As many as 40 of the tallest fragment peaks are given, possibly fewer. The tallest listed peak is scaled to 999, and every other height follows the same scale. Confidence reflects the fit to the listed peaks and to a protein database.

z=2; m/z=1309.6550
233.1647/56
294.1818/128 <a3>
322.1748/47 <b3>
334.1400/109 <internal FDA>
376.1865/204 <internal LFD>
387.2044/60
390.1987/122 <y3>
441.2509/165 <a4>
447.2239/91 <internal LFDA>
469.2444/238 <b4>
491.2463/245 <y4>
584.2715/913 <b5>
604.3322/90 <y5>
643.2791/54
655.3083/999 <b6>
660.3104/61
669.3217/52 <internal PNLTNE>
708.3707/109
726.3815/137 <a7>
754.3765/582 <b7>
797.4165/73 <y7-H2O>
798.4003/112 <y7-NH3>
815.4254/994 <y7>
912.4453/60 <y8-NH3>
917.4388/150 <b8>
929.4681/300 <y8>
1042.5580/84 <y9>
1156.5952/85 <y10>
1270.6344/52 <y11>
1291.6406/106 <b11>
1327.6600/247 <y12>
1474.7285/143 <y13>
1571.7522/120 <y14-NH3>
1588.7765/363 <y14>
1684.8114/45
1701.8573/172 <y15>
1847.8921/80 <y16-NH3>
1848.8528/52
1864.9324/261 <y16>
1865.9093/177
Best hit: (pyro)-QPLFDAVYINFGNNLNPNLTNEK
ID confidence: 45%
Also possible: (pyro)-QPLFDAVYLNFGNNLNPNLTNEK - 45%
Leucine and isoleucine cannot be told apart here.

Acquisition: Taxon: Maribacter sp. MAR_2009_72. Sample conditions: strain: MAR_2009_72 (DSM 29384); material: cells; medium: HaHa_100V with 0.3 g/L casamino acids; treatment: galactose; dose: 2 g/L; time: harvest at OD600 0.25. Peptides were produced with trypsin as the protease. Acquired on Q Exactive HF with HCD.